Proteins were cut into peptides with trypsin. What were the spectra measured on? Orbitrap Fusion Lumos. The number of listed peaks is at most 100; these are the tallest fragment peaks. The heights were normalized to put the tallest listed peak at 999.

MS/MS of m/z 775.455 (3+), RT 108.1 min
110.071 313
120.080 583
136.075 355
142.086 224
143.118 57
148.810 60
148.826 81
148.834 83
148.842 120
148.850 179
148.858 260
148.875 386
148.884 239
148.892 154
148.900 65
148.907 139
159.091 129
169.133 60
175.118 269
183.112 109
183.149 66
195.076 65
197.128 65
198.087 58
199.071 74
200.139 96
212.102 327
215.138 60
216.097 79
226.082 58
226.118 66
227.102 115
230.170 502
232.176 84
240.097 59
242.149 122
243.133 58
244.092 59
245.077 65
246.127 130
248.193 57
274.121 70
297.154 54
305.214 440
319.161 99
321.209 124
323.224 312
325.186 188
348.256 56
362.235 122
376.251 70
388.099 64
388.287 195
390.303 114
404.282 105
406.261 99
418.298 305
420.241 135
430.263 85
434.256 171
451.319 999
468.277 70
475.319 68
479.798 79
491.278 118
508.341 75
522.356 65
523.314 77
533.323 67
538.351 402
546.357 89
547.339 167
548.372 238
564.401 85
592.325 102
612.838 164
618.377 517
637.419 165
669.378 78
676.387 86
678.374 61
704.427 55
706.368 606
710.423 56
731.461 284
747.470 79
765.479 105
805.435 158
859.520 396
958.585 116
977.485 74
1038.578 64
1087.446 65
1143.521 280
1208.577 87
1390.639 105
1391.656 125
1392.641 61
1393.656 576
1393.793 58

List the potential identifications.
{"(+304.21)-ELALQVSQIC(+57.02)IQVSK(+304.21)": "confident"}

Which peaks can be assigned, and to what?
451.319 (y1) | 538.351 (y2) | 637.419 (y3) | 765.479 (y4) | 434.256 (b1) | 547.339 (b2) | 618.377 (b3) | 731.461 (b4) | 859.520 (b5) | 958.585 (b6) | 747.470 (y4-H2O) | 406.261 (a1) | 305.214 (tag ion)